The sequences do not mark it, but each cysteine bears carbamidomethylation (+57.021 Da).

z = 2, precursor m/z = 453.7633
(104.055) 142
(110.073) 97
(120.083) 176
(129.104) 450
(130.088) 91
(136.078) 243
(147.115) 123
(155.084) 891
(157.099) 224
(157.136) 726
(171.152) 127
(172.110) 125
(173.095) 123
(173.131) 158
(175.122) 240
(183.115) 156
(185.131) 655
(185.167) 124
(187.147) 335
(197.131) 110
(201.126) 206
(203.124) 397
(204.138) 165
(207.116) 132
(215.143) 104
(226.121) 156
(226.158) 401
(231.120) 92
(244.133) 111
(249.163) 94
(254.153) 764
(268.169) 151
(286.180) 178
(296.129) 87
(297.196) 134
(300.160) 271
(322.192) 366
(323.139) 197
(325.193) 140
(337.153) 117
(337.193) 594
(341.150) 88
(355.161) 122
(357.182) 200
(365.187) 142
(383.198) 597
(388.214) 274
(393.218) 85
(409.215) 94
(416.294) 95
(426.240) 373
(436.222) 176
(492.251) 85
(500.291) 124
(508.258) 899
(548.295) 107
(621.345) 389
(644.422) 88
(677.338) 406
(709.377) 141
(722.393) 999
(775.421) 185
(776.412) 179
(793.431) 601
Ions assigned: y1 175.122; y2 322.192; y4 508.258; y5 621.345; y6 722.393; y7 793.431; b2 185.131; b3 286.180; y7-H2O 775.421; y7-NH3 776.412; y7-H2O++ 388.214; b3-H2O 268.169; a2 157.136; internal LGE 300.160; imm(F) 120.083
Peptide matches:
#1 IATLGEFR	0.99
Calculated monoisotopic mass: 905.4971 Da
Bonds covered: 6 of 7
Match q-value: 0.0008
Peptide ends: one end was not made by the enzyme
Stretches of unproven order: G5-E6

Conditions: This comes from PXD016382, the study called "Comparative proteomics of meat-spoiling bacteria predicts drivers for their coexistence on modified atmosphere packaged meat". Experimental condition: material: bacterial cells; medium: meat simulation medium; time: exponential growth phase. Digestion of the proteins employed trypsin. The mass spectrometer used was Q Exactive HF-X, with HCD as the fragmentation method.